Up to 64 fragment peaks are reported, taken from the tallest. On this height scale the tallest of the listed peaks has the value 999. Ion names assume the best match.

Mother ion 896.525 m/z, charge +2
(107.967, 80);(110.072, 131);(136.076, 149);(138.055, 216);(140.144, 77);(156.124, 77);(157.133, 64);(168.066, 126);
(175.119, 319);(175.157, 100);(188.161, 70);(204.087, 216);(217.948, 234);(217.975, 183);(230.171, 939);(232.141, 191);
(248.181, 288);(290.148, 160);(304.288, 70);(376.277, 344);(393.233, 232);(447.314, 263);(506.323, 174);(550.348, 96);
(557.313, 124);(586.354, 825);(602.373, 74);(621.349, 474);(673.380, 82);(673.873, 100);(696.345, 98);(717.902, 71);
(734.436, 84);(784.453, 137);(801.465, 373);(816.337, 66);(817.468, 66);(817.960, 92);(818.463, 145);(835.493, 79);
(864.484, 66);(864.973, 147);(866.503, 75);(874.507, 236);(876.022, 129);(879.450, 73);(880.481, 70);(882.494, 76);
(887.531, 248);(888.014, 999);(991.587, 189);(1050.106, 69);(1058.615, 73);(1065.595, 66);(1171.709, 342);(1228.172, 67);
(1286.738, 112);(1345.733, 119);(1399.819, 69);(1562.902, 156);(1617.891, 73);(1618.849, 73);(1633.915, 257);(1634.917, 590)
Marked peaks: 376.277 = y1+, 447.314 = y2+, 801.465 = y5+, 1058.615 = y7+, 1171.709 = y8+, 586.354 = y8++, 1286.738 = y9+, 1399.819 = y10+, 393.233 = b1+, 506.323 = b2+, 621.349 = b3+, 734.436 = b4+, 835.493 = b5+, 991.587 = b6+, 1345.733 = b9+, 673.380 = b9++, 784.453 = y5-NH3+, 817.468 = b5-H2O+, 887.531 = prec-H2O++, 888.014 = prec-NH3++, 136.076 = Y immonium, 230.171 = whole tag
Sequence: (tmt)-YIDITRPQEAK(tmt), 0.99
Modified residues: a TMT 6/10/11-plex tag on the N-terminus and a TMT 6/10/11-plex tag on K11
Chemical formula: C75[13C]8H136N18[15N]2O23
Matched intensity: 53%
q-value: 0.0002
From protein: Reticulon-1 (Rtn1, Q64548)
Residues: 194-204
Order not shown by the fragments: P7-E9

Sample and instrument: The sample was obtained from Rattus norvegicus. enzyme=trypsin. Mass spectrometer Q Exactive HF, fragmentation HCD.